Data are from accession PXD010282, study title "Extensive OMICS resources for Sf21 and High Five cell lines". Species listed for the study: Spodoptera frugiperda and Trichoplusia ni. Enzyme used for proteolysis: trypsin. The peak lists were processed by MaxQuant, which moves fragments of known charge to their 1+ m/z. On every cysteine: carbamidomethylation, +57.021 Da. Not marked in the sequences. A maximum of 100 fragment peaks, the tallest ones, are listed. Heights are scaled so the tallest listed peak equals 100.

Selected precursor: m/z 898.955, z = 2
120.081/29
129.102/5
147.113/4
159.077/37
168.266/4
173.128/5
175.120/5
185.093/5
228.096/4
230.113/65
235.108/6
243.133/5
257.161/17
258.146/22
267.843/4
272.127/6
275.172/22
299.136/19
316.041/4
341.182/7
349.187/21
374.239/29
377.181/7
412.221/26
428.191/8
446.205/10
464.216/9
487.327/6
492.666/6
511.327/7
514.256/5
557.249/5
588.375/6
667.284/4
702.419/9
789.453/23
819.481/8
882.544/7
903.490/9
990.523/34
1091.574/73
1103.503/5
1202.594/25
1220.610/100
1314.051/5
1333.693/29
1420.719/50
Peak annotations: {"120.081": "immonium F", "129.102": "y1-H2O", "147.113": "y1", "159.077": "b2", "230.113": "b3", "235.108": "internal FS", "243.133": "internal IE", "257.161": "y2-H2O", "258.146": "y2-NH3", "275.172": "y2", "349.187": "a4", "374.239": "y3", "377.181": "b4", "446.205": "b5-H2O", "464.216": "b5", "487.327": "y4", "588.375": "y5", "702.419": "y6", "789.453": "y7", "903.490": "y8", "990.523": "y9", "1091.574": "y10", "1202.594": "y11-H2O", "1220.610": "y11", "1333.693": "y12", "1420.719": "y13"}
Match: TGAFSIETSNSNTLVQK
Reliability: 99%
Theoretical neutral mass: 1795.8952 Da | Matched intensity: 81% | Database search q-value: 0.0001 | Source protein: TD and POZ domain-containing protein 5-like (LOC113494595, A0A7E5VKI1) | Position in protein: 89-105 | Taxon: Trichoplusia ni | Order taken from the database: T1-G2